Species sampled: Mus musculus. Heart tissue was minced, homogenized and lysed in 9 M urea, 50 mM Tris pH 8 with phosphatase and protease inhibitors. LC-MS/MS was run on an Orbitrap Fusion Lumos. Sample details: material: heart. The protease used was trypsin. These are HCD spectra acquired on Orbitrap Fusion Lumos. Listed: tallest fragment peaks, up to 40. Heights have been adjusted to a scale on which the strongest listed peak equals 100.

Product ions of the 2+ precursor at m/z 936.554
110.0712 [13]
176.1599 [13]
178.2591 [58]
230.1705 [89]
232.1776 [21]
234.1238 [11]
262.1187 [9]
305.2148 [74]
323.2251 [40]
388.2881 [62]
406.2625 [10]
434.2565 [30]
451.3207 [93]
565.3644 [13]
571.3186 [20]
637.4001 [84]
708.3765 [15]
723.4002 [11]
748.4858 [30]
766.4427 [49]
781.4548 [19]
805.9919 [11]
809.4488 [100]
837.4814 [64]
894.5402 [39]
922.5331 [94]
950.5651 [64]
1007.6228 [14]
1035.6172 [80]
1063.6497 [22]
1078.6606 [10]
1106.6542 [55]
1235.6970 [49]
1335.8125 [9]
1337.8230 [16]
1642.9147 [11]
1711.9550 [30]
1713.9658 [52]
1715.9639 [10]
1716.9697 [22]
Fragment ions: 451.3207 = y1, 637.4001 = y2, 766.4427 = y3, 837.4814 = y4, 950.5651 = y5, 1063.6497 = y6, 748.4858 = y7++, 805.9919 = y8++, 262.1187 = b2, 809.4488 = b4, 922.5331 = b5, 1035.6172 = b6, 1106.6542 = b7, 1235.6970 = b8, 234.1238 = a2, 781.4548 = a4, 894.5402 = a5, 1007.6228 = a6, 1078.6606 = a7, 305.2148 = intact tag
ID: NFDK(+304.21)ILAEWK(+304.21)
Est. probability: 99%
Theoretical neutral mass: 1871.0802 Da
Precursor neutral mass: 1871.093 Da